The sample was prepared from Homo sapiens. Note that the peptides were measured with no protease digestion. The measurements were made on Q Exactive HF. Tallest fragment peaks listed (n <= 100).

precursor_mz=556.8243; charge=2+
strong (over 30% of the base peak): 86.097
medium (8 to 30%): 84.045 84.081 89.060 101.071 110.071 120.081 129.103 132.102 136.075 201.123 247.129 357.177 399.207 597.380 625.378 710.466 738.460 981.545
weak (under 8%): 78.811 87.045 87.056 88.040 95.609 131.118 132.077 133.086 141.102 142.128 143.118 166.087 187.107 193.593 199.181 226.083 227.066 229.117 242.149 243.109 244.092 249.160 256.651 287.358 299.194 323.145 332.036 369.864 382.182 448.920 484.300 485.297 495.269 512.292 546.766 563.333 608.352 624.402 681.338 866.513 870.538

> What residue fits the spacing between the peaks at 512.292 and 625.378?
Spacing 113.086 -> leucine or isoleucine (L/I), residue mass 113.084.

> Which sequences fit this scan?
NQRLLLQDL
Confidence: firm, 99%

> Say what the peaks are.
84.045: imm Q-NH3; 86.097: imm L/I; 87.056: a1+; 88.040: imm D; 101.071: imm Q; 132.102: y1+; 226.083: b2-NH3+; 229.117: y2-H2O+; 242.149: internal LQ; 243.109: b2+; 244.092: internal QD; 247.129: y2+; 256.651: b4++; 357.177: y3-H2O+; 382.182: b3-NH3+; 399.207: b3+; 484.300: a4+; 495.269: b4-NH3+; 512.292: b4+; 597.380: a5+; 608.352: b5-NH3+; 625.378: b5+; 710.466: a6+; 738.460: b6+; 866.513: b7+; 870.538: y7+; 981.545: b8+

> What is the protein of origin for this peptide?
KICSTOR complex protein SZT2 (SZT2, Q5T011), residues 1967 to 1975.

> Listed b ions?
b2, b3, b4, b5, b6, b7 and b8.

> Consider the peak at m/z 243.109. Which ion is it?
For m/z 243.109, the assignment is b2+: the first 2 residues (NQ), charge 1+.

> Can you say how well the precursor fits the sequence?
Calc. m/z 556.8248, error -0.8 ppm.